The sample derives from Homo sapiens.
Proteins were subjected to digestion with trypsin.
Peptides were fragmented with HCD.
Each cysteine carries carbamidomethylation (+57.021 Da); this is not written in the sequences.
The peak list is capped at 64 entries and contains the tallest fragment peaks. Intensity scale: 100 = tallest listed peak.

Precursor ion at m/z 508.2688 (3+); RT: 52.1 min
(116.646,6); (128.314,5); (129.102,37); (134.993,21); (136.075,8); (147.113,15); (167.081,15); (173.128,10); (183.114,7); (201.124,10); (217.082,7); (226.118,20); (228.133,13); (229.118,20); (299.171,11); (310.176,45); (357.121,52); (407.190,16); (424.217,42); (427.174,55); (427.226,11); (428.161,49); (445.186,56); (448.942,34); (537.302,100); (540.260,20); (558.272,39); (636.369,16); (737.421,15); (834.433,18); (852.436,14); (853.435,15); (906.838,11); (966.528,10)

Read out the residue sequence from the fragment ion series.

The uncharged mass of the precursor at m/z 508.2688 (3+) is 1521.785 Da.

The y ladder begins at 19.018 (water plus a proton) and is read from the C-terminus:
y1 147.113: +128.095 = K
y2 310.176: +163.063 = Y
y3 424.217: +114.041 = N
y4 537.302: +113.085 = L/I
y5 636.369: +99.067 = V
y6 737.421: +101.052 = T
y7 852.436: +115.015 = D
Remainder from the last y ion to MH+: 670.36 = a gap of unknown composition

b ladder (N-terminus first), start = proton (1.007):
b ion 445.186: +444.179 = a gap of unknown composition
b ion 558.272: +113.086 = L/I

Joining the ladders at b 558.272 and y 852.436: 113.09 = L/I

Sequence with mass gaps: [444.179 Da]LLDTVLNYK. Mass does not tell L from I, so L stands for either.

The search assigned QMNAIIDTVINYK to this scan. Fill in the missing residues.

QMNA accounts for the 444.179 gap (calc. 444.179).
Calculated mass 1521.786 Da; observed 1521.785 Da.

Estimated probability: 99%
Annotated peaks:
y4: 537.30
b4: 445.19
b4-H2O: 427.17
b3-NH3: 357.12
b4-NH3: 428.16
y2: 310.18
y3: 424.22
b5: 558.27
y1-H2O: 129.10
b5-H2O: 540.26
ID internal: 229.12
y7-H2O: 834.43
y5: 636.37
y3-NH3: 407.19
y1: 147.11
y6: 737.42
y7 13C: 853.44
y7: 852.44
IN internal: 228.13
NAI internal: 299.17
TV internal: 201.12
TV-CO internal: 173.13
imm Y: 136.08
TV-H2O internal: 183.11
DT internal: 217.08